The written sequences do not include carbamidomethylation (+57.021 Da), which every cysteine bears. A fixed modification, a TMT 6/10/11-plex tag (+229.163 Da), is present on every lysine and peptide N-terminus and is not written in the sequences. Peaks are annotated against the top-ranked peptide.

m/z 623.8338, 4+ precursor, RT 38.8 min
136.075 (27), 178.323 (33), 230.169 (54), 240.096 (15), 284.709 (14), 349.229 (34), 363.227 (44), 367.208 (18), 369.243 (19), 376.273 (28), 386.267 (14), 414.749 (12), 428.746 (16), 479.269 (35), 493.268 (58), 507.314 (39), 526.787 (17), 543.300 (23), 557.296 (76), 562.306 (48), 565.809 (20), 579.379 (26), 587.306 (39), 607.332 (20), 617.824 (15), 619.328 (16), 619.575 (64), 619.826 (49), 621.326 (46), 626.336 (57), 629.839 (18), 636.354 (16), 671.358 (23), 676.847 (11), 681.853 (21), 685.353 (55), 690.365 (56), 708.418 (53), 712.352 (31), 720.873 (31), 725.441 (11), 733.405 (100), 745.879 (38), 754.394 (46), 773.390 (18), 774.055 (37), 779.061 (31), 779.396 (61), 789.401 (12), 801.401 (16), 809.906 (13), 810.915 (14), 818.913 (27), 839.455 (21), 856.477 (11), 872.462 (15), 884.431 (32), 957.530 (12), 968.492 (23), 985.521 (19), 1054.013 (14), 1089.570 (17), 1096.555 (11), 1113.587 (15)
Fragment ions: y1 at 376.273; y2 at 507.314; y3 at 636.354; y4 at 733.405; y4^2 at 367.208; y6^2 at 526.787; y7^2 at 562.306; y8^2 at 626.336; y9^2 at 690.365; y10^2 at 754.394; y11^2 at 818.913; y12^2 at 884.431; y15^2 at 1054.013; b1 at 386.267; b4 at 725.441; b4^2 at 363.227; b5 at 856.477; b5^2 at 428.746; b6 at 985.521; b6^2 at 493.268; b7 at 1113.587; b7^2 at 557.296; b8^2 at 621.326; b9^2 at 685.353; b10^2 at 720.873; b12^3 at 587.306; y8-17^2 at 617.824; y9-17^2 at 681.853; y10-17^2 at 745.879; y11-18^2 at 809.906; b3-17 at 579.379; b4-17 at 708.418; b5-17 at 839.455; b6-17 at 968.492; b7-17 at 1096.555; b9-17^2 at 676.847; b10-17^2 at 712.352; a6 at 957.530; prec-18^4 at 619.328; prec-17^4 at 619.575; imm Y at 136.075; tag ion at 230.169; prec-17^4+i at 619.826
Best match: RPLEMEQQQAYRPEMK
How sure: confident, 99%
Mods: only the fixed ones
Chemical formula: C102[13C]8H180N28[15N]2O31S2
Calculated mass: 2491.3081 Da
Mass error: -0.8 ppm
Share of listed intensity explained: 74%
Protein match: Heterogeneous nuclear ribonucleoprotein U-like protein 1 (HNRNPUL1, Q9BUJ2)
Residues whose order the peaks leave open: P2-E4, Y11-R12

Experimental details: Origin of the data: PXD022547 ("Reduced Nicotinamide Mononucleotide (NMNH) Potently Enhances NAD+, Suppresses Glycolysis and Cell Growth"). The biological material was derived from Homo sapiens. Protein cleavage by trypsin. The measurements used Orbitrap Fusion Lumos as the mass spectrometer and HCD for fragmentation.